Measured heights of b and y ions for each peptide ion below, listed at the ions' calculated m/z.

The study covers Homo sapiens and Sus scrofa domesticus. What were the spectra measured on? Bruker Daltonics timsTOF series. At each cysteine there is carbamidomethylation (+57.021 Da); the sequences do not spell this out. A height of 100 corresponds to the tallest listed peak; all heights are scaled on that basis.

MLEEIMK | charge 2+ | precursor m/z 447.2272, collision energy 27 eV
  peak 245.132 / 63 (b2)
  peak 278.153 / 29 (y2)
  peak 374.174 / 15 (b3)
  peak 391.237 / 25 (y3)
  peak 503.217 / 24 (b4)
  peak 520.280 / 25 (y4)
  peak 649.323 / 96 (y5)
  peak 762.407 / 100 (y6)

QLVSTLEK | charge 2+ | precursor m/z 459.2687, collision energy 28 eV
  peak 242.150 / 51 (b2)
  peak 276.155 / 70 (y2)
  peak 389.239 / 50 (y3)
  peak 490.287 / 54 (y4)
  peak 577.319 / 57 (y5)
  peak 676.388 / 100 (y6)
  peak 771.425 / 36 (b7)
  peak 789.472 / 79 (y7)

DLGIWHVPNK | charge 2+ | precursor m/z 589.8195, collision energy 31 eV
  peak 229.118 / 35 (b2)
  peak 261.156 / 63 (y2)
  peak 286.140 / 43 (b3)
  peak 358.208 / 61 (y3)
  peak 399.224 / 100 (b4)
  peak 457.277 / 52 (y4)
  peak 585.303 / 38 (b5)
  peak 594.336 / 35 (y5)
  peak 722.362 / 78 (b6)
  peak 780.415 / 64 (y6)
  peak 821.430 / 33 (b7)
  peak 893.499 / 29 (y7)
  peak 918.483 / 11 (b8)
  peak 950.521 / 6 (y8)
  peak 1032.526 / 20 (b9)